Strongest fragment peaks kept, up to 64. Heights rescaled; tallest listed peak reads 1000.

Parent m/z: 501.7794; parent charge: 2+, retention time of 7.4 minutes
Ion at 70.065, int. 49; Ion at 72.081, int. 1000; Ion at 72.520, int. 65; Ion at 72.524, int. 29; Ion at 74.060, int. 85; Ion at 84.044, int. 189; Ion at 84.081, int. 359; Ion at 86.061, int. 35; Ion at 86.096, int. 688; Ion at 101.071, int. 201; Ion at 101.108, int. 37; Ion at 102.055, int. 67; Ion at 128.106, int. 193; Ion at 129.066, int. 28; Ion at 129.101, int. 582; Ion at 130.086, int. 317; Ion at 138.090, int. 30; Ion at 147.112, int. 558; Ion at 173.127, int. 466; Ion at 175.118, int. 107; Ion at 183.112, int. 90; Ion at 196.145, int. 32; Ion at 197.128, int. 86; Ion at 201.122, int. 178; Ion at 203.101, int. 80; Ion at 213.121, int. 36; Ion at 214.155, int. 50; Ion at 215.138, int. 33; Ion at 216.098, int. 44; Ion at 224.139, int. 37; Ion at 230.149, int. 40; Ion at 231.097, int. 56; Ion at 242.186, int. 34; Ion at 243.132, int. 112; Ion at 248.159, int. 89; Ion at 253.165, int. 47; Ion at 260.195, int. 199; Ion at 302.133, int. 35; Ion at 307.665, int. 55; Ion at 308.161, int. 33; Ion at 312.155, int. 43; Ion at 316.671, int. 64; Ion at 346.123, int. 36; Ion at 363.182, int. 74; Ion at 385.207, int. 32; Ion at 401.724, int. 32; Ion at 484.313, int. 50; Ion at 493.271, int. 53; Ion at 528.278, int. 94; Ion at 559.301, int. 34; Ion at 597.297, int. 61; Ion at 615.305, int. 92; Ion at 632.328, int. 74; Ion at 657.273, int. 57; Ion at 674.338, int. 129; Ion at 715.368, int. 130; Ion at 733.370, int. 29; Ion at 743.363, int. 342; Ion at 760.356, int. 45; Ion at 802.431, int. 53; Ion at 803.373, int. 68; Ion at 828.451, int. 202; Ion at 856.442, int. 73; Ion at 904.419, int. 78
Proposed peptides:
1. LREESQLK, probability 98%
Explained intensity: 54%; Bonds covered: 5 of 7; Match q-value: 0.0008; Protein's organism: Nitrospira moscoviensis; Neutral mass: 1001.544 Da; Order not fixed by the main ion series: L1-R2
Interpreted peaks:
ion	m/z
y(1)	147.112
y(2)	260.195
y(6)	733.370
b(4)	528.278
b(5)	615.305
b(5)^2	308.161
b(6)	743.363
b(7)	856.442
y(1)-H2O	129.101
y(1)-NH3	130.086
y(2)-H2O	242.186
b(2)-NH3	253.165
b(5)-H2O	597.297
b(6)-H2O^2	363.182
a(6)	715.368
a(7)	828.451
p-NH3^2	493.271
EES internal	346.123
imm E-H2O	84.044
imm K-NH3	84.081
imm L/I	86.096
imm Q	101.071
imm K	101.108
imm E	102.055

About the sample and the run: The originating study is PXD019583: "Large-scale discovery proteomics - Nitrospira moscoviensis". Sample source (organism): Nitrospira moscoviensis. Sample conditions: run type: fraction series; strain: M-1; genome: NZ_CP011801.1; material: cells; medium: NOB mineral salts medium with nitrite; setting: membrane bioreactor, steady state; extract: soluble protein fraction, high pH reversed-phase fractionated; fraction: high pH fraction 1. Protein digestion was performed with trypsin. Spectrometer: Q Exactive.